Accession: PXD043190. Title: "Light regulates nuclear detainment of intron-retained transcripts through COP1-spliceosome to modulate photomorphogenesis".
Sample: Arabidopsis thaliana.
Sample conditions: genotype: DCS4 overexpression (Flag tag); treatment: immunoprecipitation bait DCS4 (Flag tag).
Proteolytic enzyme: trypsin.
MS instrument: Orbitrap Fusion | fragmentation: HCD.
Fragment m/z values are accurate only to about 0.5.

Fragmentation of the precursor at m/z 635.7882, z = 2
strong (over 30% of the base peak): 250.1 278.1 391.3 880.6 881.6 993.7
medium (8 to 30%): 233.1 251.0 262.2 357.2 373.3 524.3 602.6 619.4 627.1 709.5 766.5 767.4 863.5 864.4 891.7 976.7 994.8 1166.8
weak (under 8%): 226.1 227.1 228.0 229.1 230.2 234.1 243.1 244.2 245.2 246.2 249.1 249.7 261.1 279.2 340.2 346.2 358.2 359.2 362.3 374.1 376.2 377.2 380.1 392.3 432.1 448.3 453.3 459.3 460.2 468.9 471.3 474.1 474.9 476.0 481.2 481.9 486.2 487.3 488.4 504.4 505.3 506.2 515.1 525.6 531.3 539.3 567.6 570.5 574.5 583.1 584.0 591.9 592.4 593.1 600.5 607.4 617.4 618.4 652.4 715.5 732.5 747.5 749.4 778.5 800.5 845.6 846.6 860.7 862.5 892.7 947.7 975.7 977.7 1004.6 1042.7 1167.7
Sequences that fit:
1) NYINGGQFDKD (99%)
Mods: none
Precursor mass error: -0.6 ppm
Neutral mass: 1269.562 Da
Specificity: one end was not made by the enzyme
Order not shown by the fragments: N1-Y2, K10-D11
Labelled peaks: a_2 at 250.1, y_8 at 880.6, y_9 at 993.7, b_2 at 278.1, y_8 13C at 881.6, b_3 at 391.3, y_9 13C at 994.8, y_7 at 766.5, y_8-NH3 at 863.5, p-H2O 2+ at 627.1, y_2 at 262.2, y_4 at 524.3, y_7 13C at 767.4, y_6 at 709.5, b_3-H2O at 373.3, y_8-NH3 13C at 864.4, b_6 at 619.4, y_3 at 377.2, b_3 13C at 392.3, b_2-NH3 at 261.1, b_4-H2O at 487.3, y_8-H2O at 862.5, b_7 at 747.5, y_7-NH3 at 749.4, y_5 at 652.4